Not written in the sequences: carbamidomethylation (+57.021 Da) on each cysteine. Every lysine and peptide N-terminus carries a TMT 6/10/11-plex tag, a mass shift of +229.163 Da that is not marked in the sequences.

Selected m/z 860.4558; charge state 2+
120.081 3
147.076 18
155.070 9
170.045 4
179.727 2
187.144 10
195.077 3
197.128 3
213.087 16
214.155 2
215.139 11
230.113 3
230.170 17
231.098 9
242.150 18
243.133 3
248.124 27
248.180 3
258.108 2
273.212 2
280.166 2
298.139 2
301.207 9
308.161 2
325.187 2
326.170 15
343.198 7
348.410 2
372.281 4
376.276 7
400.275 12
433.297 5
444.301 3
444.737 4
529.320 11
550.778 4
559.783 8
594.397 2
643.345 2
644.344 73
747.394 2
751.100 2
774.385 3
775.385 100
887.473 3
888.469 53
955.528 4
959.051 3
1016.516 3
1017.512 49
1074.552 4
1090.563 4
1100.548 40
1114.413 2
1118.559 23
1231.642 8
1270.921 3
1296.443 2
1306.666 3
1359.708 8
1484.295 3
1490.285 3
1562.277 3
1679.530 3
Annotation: 147.076: y1; 187.144: internal-TL-28; 197.128: internal-TL-18; 214.155: internal-LQ-28; 215.139: internal-TL; 230.113: y2-18; 230.170: whole tag; 231.098: y2-17; 242.150: internal-LQ; 243.133: internal-LE; 248.124: y2; 273.212: a1; 301.207: b1; 343.198: y3-18; 372.281: a2; 400.275: b2; 529.320: b3; 644.344: b4; 747.394: a5; 775.385: b5; 888.469: b6; 1017.512: b7; 1090.563: a8; 1100.548: b8-18; 1118.559: b8; 1231.642: b9; 1359.708: b10
Top candidate: AVEDMLETLQITQ [99%]
Modified residues: only the fixed ones
Elemental formula: C71[13C]4H127N16[15N]O26S
Mass error: +0.4 ppm
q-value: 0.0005
Taxon: Homo sapiens
Peptide ends: one end was not made by the enzyme
Order taken from the database: none

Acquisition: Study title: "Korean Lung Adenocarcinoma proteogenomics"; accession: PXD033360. The sample was taken from Homo sapiens. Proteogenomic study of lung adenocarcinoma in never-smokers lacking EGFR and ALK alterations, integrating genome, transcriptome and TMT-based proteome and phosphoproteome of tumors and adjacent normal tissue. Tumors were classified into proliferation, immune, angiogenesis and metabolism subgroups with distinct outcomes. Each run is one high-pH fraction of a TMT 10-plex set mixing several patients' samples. Experimental condition: material: lung tissue; clinical group: never-smoker lung adenocarcinoma without EGFR or ALK alteration; extract: tryptic peptides, high-pH reversed-phase fraction, global proteome; fraction: 13. Protease used: trypsin. The peptide ions were fragmented by HCD; the mass spectrometer was Q Exactive.